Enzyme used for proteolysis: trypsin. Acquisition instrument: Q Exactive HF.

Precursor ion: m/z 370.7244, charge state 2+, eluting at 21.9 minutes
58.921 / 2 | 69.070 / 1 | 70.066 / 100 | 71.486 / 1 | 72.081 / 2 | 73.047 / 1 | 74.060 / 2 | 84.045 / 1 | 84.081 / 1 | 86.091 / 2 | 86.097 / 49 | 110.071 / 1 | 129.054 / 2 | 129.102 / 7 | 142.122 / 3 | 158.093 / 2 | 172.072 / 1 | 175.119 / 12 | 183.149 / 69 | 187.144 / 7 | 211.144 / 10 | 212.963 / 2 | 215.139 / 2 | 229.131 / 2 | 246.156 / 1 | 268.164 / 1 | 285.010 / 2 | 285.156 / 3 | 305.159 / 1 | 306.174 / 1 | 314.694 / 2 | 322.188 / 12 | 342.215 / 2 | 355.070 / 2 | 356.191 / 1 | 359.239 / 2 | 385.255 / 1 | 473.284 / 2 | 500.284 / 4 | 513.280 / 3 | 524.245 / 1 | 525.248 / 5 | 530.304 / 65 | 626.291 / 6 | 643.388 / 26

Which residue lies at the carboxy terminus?
Arginine (R).

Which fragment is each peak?
y1 +R (175.119), y2 +A (246.156), y3 +L (359.239), y4 +N (473.284), y5 +G (530.304), y6 +I (643.388), b2 +PI (211.144), b3 +G (268.164), y1-NH3 (158.093), y2-NH3 (229.131), y3-NH3 (342.215), y5-NH3 (513.280), a2 (183.149), int GN (172.072), int IGN (285.156), int GNLA (356.191), P immonium (70.066), L/I immonium (86.097)

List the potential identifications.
{"PIGNLAR": "99%"}

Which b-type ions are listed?
b2 and b3.

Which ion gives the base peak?
m/z 70.066 = P immonium; the immonium ion of proline.

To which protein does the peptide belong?
C-1-tetrahydrofolate synthase, cytoplasmic (MTHFD1, A4FUD0), residues 330 to 336.

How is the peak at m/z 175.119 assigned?
At m/z 175.119: y1, corresponding to the last residue (R), charge 1+.